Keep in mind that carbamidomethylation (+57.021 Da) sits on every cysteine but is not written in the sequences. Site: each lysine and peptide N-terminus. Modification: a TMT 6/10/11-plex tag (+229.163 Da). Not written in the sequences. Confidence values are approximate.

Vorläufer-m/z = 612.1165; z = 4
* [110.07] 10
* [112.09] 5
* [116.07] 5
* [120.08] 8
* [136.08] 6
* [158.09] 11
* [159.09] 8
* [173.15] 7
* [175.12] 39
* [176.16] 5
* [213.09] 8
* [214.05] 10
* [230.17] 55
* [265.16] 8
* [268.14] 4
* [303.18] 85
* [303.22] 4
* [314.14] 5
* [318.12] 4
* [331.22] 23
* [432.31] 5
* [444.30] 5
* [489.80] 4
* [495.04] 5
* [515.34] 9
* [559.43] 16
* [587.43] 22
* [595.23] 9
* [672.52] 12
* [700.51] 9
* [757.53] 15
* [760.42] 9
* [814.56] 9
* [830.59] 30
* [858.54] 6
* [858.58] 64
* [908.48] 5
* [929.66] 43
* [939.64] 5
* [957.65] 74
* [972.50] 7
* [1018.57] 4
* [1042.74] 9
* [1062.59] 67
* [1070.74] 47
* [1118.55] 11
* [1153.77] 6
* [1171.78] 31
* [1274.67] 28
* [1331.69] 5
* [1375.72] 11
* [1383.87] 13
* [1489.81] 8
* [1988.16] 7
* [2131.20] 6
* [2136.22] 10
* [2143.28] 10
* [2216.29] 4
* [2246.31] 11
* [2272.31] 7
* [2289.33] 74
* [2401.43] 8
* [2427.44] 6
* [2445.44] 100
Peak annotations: 112.09: immonium R-NH3, 158.09: y1-NH3, 159.09: immonium W, 175.12: y1, 213.09: int PD, 230.17: whole tag, 303.18: y3, 314.14: int TPD, 559.43: a1, 587.43: b1, 672.52: a2, 700.51: b2, 757.53: b3, 760.42: int DTWK, 830.59: a4, 858.58: b4, 929.66: a5, 939.64: b5-H2O, 957.65: b5, 972.50: int PDTWKD, 1042.74: a6, 1062.59: y7, 1070.74: b6, 1153.77: b7-H2O, 1171.78: b7, 1274.67: y9, 1375.72: y10, 1383.87: b9, 2143.28: b13, 2445.44: p
Shortlist:
1. KLGTVITPDTWKDGAR - 99%
Calculated mass: 2444.4360 Da
Bond coverage: 10 of 15
Taxon: Homo sapiens
Neutral mass: 2444.437 Da

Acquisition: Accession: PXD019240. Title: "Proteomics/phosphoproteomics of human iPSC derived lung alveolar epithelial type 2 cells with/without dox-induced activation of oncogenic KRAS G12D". Organism of origin: Homo sapiens. Experimental condition: strain: iPSC line with NKX2-1 GFP and SFTPC tdTomato reporters; material: iPSC-derived alveolar epithelial type 2 cells; genotype: doxycycline-inducible KRAS G12D in AAVS1; extract: whole proteome; tmt mix: doxycycline vs vehicle. Digestion was done with trypsin. Which instrument? Q Exactive HF-X. Fragments with a clear isotope pattern were recalculated as singly charged ions.